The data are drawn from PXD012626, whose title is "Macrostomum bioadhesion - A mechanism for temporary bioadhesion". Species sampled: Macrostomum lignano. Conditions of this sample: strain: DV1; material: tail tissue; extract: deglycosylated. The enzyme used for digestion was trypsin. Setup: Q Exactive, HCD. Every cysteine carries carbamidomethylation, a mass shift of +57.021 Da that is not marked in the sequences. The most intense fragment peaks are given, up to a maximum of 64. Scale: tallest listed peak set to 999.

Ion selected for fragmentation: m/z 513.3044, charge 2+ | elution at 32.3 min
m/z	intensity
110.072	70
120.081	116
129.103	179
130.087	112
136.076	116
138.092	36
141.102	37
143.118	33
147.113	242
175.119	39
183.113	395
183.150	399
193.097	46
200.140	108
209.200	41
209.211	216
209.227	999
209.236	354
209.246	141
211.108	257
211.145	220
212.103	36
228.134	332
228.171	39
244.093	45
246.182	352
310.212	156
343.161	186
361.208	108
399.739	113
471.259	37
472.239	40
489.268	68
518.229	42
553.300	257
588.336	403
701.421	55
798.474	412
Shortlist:
#1 LNPIVQDVK | 99%
Formula: C46H80N12O14
Calculated monoisotopic mass: 1024.5917 Da
Precursor mass error: +2.5 ppm
Precursor neutral mass: 1024.594 Da
Interpreted peaks: 798.47 (y7), 588.34 (y5), 246.18 (y2), 228.13 (b2), 211.11 (b2-NH3), 553.30 (int(PIVQD)), 147.11 (y1), 343.16 (int(VQD)), 129.10 (y1-H2O), 310.21 (int(PIV)), 399.74 (y7^2), 130.09 (y1-NH3), 361.21 (y3), 200.14 (a2), 489.27 (y4), 701.42 (y6), 472.24 (y4-NH3), 228.17 (y2-H2O), 471.26 (y4-H2O)